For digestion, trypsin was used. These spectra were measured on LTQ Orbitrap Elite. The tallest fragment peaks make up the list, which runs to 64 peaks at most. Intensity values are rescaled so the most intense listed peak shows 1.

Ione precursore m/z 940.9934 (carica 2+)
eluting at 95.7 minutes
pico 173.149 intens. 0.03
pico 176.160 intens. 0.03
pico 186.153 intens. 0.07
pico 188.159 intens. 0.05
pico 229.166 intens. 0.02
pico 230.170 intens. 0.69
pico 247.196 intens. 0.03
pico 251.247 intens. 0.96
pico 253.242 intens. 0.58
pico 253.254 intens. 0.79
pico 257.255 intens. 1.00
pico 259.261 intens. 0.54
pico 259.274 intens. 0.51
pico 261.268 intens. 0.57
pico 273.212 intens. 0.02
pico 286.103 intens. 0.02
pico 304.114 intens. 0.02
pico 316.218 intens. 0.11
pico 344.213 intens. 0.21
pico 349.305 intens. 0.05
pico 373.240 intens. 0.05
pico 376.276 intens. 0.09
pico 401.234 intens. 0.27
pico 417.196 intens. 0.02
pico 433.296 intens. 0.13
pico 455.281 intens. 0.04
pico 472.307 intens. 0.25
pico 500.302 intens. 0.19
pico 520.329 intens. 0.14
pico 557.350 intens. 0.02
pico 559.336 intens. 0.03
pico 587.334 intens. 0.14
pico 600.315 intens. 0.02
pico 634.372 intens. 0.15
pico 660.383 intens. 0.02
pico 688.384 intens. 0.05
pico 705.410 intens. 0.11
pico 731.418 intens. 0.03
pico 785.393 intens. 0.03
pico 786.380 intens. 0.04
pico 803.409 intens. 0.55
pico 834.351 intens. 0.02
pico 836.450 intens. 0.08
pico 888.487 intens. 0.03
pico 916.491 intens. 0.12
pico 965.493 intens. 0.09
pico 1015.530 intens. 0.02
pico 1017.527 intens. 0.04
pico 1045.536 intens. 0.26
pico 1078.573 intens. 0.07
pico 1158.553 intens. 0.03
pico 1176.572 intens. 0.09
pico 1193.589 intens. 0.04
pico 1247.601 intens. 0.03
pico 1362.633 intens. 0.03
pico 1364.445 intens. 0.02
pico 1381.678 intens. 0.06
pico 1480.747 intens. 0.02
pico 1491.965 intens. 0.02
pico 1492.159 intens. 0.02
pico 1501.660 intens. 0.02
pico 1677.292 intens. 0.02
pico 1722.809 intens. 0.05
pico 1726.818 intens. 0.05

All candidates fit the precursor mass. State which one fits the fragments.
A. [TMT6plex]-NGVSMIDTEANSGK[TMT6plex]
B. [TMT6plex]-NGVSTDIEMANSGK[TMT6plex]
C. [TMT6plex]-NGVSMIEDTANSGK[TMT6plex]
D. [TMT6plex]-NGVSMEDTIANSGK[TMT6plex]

B

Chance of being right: 99%
Ions assigned: 230.170 -> intact tag, 286.103 -> int(STD-H2O), 304.114 -> int(STD), 316.218 -> a1, 344.213 -> b1, 373.240 -> a2, 376.276 -> y1, 401.234 -> b2, 417.196 -> int(STDI), 433.296 -> y2, 472.307 -> a3, 500.302 -> b3, 520.329 -> y3, 559.336 -> a4, 587.334 -> b4, 634.372 -> y4, 660.383 -> a5, 688.384 -> b5, 705.410 -> y5, 785.393 -> b6-H2O, 786.380 -> b6-NH3, 803.409 -> b6, 836.450 -> y6, 916.491 -> b7, 965.493 -> y7, 1045.536 -> b8, 1078.573 -> y8, 1158.553 -> b9-H2O, 1176.572 -> b9, 1193.589 -> y9, 1247.601 -> b10, 1381.678 -> y11, 1480.747 -> y12